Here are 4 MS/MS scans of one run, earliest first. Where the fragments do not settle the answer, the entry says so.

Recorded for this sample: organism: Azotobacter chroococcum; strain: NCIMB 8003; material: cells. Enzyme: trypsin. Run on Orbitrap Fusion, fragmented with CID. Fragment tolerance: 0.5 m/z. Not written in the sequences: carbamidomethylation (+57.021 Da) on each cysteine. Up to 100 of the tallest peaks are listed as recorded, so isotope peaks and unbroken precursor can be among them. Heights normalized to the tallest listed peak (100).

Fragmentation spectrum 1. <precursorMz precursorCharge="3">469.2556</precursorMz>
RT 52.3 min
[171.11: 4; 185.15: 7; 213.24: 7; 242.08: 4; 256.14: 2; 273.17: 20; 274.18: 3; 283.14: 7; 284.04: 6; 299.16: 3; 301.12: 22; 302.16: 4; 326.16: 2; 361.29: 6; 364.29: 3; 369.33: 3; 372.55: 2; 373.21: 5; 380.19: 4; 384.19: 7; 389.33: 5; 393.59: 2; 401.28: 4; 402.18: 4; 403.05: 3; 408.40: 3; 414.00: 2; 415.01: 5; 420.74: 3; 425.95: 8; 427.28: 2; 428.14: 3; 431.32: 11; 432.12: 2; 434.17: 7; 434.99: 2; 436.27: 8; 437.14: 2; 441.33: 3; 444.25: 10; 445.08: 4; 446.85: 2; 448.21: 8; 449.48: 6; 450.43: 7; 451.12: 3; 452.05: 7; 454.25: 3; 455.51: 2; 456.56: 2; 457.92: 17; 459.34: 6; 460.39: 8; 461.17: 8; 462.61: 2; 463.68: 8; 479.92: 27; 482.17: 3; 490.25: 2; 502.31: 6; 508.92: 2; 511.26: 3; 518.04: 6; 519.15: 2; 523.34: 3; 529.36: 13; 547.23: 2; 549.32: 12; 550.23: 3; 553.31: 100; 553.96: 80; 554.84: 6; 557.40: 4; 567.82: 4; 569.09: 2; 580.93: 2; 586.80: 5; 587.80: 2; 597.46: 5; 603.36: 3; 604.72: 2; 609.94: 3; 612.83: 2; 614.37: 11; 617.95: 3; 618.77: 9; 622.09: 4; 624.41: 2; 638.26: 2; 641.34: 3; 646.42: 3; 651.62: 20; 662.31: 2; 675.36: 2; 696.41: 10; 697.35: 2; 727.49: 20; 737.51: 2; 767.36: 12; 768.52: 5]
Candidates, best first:
#1 NWFAQRLESVR: 99%
Monoisotopic mass: 1404.7262 Da; Backbone bonds with an ion: 6 of 10; Observed mass: 1404.745 Da
Peak identities: 273.17: a2+ | 301.12: b2+ | 361.29: y3+ | 431.32: y10+++ or b3-NH3+ | 444.25: y7++ | 448.21: b3+ | 479.92: y8++ | 490.25: y4+ | 553.31: y9++ | 603.36: y5+

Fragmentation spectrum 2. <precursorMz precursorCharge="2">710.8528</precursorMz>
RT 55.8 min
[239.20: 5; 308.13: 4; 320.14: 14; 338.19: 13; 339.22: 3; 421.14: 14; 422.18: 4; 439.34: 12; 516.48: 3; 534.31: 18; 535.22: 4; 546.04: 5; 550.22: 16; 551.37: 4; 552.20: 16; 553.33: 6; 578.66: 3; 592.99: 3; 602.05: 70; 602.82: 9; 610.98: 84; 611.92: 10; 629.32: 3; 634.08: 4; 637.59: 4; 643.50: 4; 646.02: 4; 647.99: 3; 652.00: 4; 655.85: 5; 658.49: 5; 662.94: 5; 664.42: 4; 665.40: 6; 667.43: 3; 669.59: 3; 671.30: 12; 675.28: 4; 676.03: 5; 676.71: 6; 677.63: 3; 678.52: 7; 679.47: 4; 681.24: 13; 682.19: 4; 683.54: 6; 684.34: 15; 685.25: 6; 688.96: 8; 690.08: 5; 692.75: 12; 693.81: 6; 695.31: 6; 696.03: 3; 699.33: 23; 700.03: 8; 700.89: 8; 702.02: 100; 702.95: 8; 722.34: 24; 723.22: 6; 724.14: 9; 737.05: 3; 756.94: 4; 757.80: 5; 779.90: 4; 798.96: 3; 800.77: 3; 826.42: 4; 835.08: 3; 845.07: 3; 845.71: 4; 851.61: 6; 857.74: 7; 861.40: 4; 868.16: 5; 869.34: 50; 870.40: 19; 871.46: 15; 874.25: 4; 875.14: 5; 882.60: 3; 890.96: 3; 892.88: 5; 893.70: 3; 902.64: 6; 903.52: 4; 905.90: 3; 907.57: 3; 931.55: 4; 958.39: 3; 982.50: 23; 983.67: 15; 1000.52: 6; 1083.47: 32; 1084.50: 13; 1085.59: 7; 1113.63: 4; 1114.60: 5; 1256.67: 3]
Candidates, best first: unknown
Observed mass: 1419.691 Da

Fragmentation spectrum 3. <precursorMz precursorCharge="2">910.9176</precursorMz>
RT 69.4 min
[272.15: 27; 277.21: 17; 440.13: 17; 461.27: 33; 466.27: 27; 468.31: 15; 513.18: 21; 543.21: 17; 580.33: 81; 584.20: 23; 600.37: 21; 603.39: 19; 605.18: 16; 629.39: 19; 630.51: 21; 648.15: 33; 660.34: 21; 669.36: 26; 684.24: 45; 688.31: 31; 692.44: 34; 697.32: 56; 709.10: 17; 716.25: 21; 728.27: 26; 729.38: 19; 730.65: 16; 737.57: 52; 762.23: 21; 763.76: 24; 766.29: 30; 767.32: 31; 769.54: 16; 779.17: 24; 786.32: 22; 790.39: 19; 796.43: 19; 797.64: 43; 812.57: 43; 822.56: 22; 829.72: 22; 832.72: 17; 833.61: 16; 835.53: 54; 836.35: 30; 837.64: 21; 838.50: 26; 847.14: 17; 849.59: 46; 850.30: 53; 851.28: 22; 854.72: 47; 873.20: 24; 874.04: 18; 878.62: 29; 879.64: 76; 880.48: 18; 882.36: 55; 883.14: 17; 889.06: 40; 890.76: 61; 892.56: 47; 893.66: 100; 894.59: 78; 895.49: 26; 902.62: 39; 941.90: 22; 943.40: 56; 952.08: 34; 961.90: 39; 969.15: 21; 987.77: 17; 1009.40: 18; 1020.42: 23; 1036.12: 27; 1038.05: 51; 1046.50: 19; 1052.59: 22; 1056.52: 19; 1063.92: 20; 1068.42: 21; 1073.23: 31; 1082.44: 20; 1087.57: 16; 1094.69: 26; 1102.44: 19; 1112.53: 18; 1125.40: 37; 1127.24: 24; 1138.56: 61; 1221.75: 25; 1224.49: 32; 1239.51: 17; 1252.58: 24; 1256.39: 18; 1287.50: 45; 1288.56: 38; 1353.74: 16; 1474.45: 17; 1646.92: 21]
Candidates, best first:
#1 LYAWYDNEWGYANR: 90%
Monoisotopic mass: 1819.7954 Da; Backbone bonds with an ion: 8 of 13; Observed mass: 1819.821 Da
Peak identities: 272.15: y2-NH3+ | 277.21: b2+ | 580.33: y5+ | 669.36: a5+ | 697.32: b5+ | 737.57: y11++ | 766.29: y6+ | 812.57: b6+ | 854.72: y13++ | 1009.40: y8+ | 1287.50: y10+ | 1288.56: y10+ 13C

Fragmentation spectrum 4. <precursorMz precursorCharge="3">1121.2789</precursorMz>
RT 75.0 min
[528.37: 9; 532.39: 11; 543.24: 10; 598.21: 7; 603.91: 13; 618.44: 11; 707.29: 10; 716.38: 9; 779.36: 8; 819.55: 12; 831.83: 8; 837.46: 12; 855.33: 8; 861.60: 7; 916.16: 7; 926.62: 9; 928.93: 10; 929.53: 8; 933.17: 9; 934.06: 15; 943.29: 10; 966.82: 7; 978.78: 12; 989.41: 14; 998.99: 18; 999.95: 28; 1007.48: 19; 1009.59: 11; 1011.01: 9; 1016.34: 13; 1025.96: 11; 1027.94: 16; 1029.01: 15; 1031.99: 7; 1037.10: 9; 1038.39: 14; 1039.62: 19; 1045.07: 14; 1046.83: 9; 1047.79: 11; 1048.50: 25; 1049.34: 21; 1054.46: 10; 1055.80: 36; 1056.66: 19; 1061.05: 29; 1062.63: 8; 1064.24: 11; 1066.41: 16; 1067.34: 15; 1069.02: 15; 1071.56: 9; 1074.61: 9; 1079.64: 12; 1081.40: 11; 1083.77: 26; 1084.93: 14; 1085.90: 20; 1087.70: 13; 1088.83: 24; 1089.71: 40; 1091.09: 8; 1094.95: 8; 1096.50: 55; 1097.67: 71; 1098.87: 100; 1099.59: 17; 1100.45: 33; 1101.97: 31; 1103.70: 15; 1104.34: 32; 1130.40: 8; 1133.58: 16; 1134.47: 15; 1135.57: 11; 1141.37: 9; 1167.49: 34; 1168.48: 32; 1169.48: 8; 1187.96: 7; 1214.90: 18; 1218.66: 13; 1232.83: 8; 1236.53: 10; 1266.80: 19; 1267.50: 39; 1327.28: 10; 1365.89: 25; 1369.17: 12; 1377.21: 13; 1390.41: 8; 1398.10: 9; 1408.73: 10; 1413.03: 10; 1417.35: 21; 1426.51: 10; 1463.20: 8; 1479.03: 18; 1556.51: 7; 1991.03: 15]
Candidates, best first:
#1 RAEPLPPPPAELLTNGTLEVVAPFAYSLQDR: 90%
Monoisotopic mass: 3360.7718 Da; Backbone bonds with an ion: 8 of 30; Observed mass: 3360.815 Da
Peak identities: 618.44: y5+ | 855.33: y15++ | 998.99: b19++ | 1009.59: b10-NH3+ | 1047.79: y19++ | 1048.50: b20++ | 1079.64: y9-NH3+ | 1096.50: y9+ | 1104.34: y20++ | 1133.58: b22++ | 1167.49: y10+ | 1266.80: y11+ | 1365.89: y12+